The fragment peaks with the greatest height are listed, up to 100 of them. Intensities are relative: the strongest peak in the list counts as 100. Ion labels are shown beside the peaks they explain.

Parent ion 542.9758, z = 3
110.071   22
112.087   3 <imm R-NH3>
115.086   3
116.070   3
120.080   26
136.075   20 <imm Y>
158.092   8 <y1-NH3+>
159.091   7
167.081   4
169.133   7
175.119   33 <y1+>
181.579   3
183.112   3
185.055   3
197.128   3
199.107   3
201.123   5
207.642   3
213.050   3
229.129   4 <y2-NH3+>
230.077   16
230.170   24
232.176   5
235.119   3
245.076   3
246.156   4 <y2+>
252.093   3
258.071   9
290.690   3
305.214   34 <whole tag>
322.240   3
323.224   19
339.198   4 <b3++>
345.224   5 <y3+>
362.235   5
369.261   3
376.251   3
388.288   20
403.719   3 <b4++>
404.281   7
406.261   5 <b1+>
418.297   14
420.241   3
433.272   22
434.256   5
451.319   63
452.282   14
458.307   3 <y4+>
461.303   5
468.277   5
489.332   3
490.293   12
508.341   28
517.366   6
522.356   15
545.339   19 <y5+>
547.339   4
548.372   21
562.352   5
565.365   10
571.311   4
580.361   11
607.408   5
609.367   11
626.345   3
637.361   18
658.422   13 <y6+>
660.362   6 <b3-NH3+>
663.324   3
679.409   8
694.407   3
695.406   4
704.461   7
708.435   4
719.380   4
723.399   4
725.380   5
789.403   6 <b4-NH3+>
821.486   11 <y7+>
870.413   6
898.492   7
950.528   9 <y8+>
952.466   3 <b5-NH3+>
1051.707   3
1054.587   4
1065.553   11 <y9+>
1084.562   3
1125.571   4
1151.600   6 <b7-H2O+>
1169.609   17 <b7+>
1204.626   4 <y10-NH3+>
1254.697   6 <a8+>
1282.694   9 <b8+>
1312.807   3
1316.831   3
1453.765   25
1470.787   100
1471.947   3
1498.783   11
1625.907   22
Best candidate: [TMTpro]-TRDEYLSLVAR [confident, 99%]
Mods: a TMTpro tag on the N-terminus
Molecular formula: C65[13C]7H120N18[15N]2O22
Calculated mass: 1625.9062 Da
Precursor mass error: -0.4 ppm
Explained intensity: 25%
Bonds covered: 10 of 10
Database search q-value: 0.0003
Protein: Mediator of RNA polymerase II transcription subunit 15 (Med15, Q924H2)
Position in protein: 51-61
Taxon: Mus musculus

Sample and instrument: The sample comes from Mus musculus. Recorded for this sample: material: chondrocytes; extract: total protein (unenriched); fraction: 01. The digest was prepared with trypsin. The instrument in this experiment was Orbitrap Fusion Lumos.